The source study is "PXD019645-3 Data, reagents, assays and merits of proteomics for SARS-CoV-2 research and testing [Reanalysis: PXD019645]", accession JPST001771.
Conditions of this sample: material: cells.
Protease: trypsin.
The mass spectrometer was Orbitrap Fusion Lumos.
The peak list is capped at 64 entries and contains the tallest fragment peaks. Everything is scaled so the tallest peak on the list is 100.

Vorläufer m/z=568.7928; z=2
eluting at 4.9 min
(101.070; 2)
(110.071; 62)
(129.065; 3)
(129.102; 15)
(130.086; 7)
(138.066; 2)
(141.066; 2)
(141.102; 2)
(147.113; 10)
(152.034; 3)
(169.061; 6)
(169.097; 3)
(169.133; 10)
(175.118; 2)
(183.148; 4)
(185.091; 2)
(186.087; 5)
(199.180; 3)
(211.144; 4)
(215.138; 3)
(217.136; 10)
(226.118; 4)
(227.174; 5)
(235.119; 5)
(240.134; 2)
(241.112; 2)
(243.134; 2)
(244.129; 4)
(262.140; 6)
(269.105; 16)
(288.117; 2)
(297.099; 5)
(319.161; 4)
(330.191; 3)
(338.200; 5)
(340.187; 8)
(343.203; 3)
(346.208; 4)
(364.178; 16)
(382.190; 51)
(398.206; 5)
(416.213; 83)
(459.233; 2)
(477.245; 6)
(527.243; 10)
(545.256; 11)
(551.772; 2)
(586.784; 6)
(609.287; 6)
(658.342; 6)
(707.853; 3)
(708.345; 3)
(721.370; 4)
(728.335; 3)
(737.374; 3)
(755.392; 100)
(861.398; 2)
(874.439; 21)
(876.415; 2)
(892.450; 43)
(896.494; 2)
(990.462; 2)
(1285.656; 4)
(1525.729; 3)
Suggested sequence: LMHPIEPGDK
Match probability: 0.99
Modified residues: none
Elemental formula: C50H81N13O15S
Mass error: +1.3 ppm
Matched intensity: 82%
Bonds covered: 8 of 9
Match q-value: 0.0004
Order not fixed by the main ion series: L1-M2
Peak annotations:
| m/z | ion |
|---|---|
| 110.071 | imm. H |
| 129.102 | y(1)-H2O |
| 130.086 | y(1)-NH3 |
| 147.113 | y(1) |
| 183.148 | PI-CO internal |
| 211.144 | PI internal |
| 215.138 | IE-CO internal |
| 217.136 | a(2) |
| 235.119 | HP internal |
| 241.112 | MH-CO internal |
| 243.134 | IE internal |
| 244.129 | y(2)-H2O |
| 262.140 | y(2) |
| 269.105 | MH internal |
| 319.161 | y(3) |
| 340.187 | PIE internal |
| 364.178 | b(3)-H2O |
| 382.190 | b(3) |
| 398.206 | y(4)-H2O |
| 416.213 | y(4) |
| 477.245 | HPIE internal |
| 527.243 | y(5)-H2O |
| 545.256 | y(5) |
| 609.287 | PIEPGD internal |
| 658.342 | y(6) |
| 721.370 | b(6) |
| 755.392 | y(7) |
| 874.439 | y(8)-H2O |
| 892.450 | y(8) |
| 990.462 | b(9) |